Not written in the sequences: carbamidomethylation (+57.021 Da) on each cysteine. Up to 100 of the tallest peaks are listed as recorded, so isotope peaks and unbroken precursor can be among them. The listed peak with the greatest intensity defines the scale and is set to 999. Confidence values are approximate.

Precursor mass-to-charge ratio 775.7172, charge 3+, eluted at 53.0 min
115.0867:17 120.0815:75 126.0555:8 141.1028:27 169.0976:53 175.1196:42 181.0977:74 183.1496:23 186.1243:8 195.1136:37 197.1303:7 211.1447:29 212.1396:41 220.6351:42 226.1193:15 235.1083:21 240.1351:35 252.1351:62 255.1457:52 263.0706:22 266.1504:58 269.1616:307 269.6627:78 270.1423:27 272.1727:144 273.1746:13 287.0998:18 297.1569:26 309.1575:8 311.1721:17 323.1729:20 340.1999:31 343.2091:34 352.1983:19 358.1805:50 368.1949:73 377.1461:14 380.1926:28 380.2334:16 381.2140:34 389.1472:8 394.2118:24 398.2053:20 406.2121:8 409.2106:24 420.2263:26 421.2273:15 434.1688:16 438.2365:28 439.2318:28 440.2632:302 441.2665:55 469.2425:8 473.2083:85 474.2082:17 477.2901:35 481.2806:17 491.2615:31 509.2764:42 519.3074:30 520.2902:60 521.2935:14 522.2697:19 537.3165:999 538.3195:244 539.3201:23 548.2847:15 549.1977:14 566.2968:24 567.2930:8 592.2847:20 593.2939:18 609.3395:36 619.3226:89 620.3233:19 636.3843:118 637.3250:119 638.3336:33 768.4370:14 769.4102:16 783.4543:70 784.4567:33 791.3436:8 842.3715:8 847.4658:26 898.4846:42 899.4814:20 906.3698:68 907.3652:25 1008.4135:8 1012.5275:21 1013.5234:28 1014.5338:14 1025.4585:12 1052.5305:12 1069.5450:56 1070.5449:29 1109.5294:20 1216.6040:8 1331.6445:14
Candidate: PTAPAAGAPLM[+15.9949]DFGNDFVPPAPR
Assignment confidence: firm, 99%
Lower-ranked matches: none found
Monoisotopic mass: 2324.1260 Da | Organism: Homo sapiens
Peak identities: 175.1196: y1 | 272.1727: y2 | 343.2091: y3 | 440.2632: y4 | 220.6351: y4^2 | 537.3165: y5 | 269.1616: y5^2 | 636.3843: y6 | 783.4543: y7 | 898.4846: y8 | 1012.5275: y9 | 1069.5450: y10 | 1331.6445: y12 | 270.1423: b3 | 438.2365: b5 | 509.2764: b6 | 566.2968: b7 | 847.4658: b10 | 1109.5294: b12 | 255.1457: y2-17 | 520.2902: y5-17 | 181.0977: b2-18 | 252.1351: b3-18 | 420.2263: b5-18 | 491.2615: b6-18 | 548.2847: b7-18 | 619.3226: b8-18 | 481.2806: a6 | 141.1028: internal AP-28 | 169.0976: internal AP | 183.1496: internal PL-28 | 195.1136: internal PP | 197.1303: internal VP | 211.1447: internal PL | 226.1193: internal GAP | 240.1351: internal APA | 263.0706: internal M[+15.9949]D | 266.1504: internal PPA | 287.0998: internal GND | 297.1569: internal PAAG | 311.1721: internal APAA | 358.1805: internal PLM[+15.9949] | 368.1949: internal PAAGA | 377.1461: internal NDF | 434.1688: internal DFGN | 473.2083: internal PLM[+15.9949]D | 120.0815: imm. F | 269.6627: y5^2 13C | 273.1746: y2 13C | 421.2273: b5-18 13C | 441.2665: y4 13C | 474.2082: internal PLM[+15.9949]D 13C | 521.2935: y5-17 13C | 538.3195: y5 13C | 539.3201: y5 13C2 | 620.3233: b8-18 13C | 784.4567: y7 13C | 899.4814: y8 13C | 1070.5449: y10 13C

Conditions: The sample analysed here came from Homo sapiens. The experiment used HCD for fragmentation.